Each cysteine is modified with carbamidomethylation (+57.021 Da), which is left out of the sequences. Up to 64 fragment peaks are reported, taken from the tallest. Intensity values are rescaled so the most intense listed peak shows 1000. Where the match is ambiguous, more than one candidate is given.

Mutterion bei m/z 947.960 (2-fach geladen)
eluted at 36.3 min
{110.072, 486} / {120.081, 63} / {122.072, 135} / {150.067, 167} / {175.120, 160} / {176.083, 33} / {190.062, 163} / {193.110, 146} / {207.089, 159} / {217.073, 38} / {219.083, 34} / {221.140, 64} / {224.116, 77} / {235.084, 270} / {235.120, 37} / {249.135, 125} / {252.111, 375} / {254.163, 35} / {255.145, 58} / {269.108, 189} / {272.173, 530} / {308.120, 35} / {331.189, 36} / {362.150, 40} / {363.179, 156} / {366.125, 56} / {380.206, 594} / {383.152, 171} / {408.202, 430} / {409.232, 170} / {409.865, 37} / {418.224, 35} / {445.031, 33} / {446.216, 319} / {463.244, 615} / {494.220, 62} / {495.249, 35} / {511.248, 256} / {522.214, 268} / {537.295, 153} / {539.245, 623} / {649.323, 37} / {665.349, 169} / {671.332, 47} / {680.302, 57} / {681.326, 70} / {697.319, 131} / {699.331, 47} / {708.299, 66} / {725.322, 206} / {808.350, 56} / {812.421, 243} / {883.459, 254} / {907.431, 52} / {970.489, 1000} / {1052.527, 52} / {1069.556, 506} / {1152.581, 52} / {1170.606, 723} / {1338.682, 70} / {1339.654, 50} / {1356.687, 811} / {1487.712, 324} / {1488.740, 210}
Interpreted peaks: {"y1 +R": 175.12, "y2 +P": 272.17, "y3 +H": 409.23, "y4 +Q": 537.30, "y5 +Q": 665.35, "y6 +F": 812.42, "y7 +A": 883.46, "y8 +S": 970.49, "y9 +V": 1069.56, "y10 +T": 1170.61, "y11 +W": 1356.69, "y12 +M": 1487.71, "b4": 408.20, "b5 +M": 539.25, "b6 +W": 725.32, "y2-H2O": 254.16, "y2-NH3": 255.15, "y9-NH3": 1052.53, "y11-H2O": 1338.68, "y11-NH3": 1339.65, "b5-NH3": 522.21, "b6-NH3": 708.30, "b7-H2O": 808.35, "b8-H2O": 907.43, "a4": 380.21, "a5": 511.25, "int NH-CO": 224.12, "int HP": 235.12, "int NH": 252.11, "int HM": 269.11, "int QHP": 363.18, "int NHM": 383.15, "imm H": 110.07, "imm F": 120.08}
Peptide: GVNHMWTVSAFQQHPR (confidence 0.90)
Mods: none
Formula: C84H123N27O22S
Theoretical neutral mass: 1893.9057 Da
Bonds covered: 12 of 15
Precursor neutral mass: 1893.905 Da
Residues the ladder does not order: G1-H4

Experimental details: Origin (species): Homo sapiens. The peptide ions were fragmented by HCD.